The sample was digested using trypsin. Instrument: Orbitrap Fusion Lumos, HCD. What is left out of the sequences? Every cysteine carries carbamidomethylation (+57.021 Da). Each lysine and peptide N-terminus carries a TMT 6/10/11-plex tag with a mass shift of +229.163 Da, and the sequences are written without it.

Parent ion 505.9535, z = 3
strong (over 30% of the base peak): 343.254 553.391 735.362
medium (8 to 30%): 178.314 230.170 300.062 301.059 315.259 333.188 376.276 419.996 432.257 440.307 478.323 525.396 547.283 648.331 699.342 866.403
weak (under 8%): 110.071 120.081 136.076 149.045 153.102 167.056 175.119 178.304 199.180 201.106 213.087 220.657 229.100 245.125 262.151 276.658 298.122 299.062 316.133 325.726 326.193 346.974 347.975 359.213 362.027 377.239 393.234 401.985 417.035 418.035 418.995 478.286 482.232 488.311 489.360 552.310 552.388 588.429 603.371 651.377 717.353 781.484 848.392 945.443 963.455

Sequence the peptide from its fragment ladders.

The precursor ion at m/z 505.9535 carries charge 3+, so its neutral mass is 1514.839 Da.

y ladder, read from the C-terminal end, beginning with water plus a proton (19.018):
y1 175.119: +156.101 = R
y2 262.151: +87.032 = S
y3 333.188: +71.037 = A
y4 432.257: +99.069 = V
y5 547.283: +115.026 = D
y6 648.331: +101.048 = T
y7 735.362: +87.031 = S
y8 866.403: +131.041 = M
y9 963.455: +97.052 = P
Gap between the last y ion and the whole peptide (MH+): 552.39 = unidentified residues

b ladder as read from the N-terminus, with a proton (1.007) as the base:
b1 343.254: +342.247 = L/I with the terminal +229.16
b2 440.307: +97.053 = P
b3 553.391: +113.084 = L/I
b5 781.484: +228.093 = perhaps D + L/I, or E + V, or M + P, or N + N (order unknown)

The peptide comes out as LPLPMSTDVASR, calculated mass 1514.833 Da. The ladders do not distinguish L from I.

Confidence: very strong, 99%
Annotation: 553.39 b3, 343.25 b1, 735.36 y7, 230.17 intact tag, 432.26 y4, 866.40 y8, 547.28 y5, 525.40 a3, 315.26 a1, 648.33 y6, 440.31 b2, 333.19 y3, 201.11 int. PM-CO, 963.46 y9, 175.12 y1, 781.48 b5, 229.10 int. PM, 848.39 y8-H2O, 717.35 y7-H2O, 482.23 y9^2+, 316.13 int. PMS, 945.44 y9-H2O, 298.12 int. PMS-H2O, 245.13 y2-NH3, 262.15 y2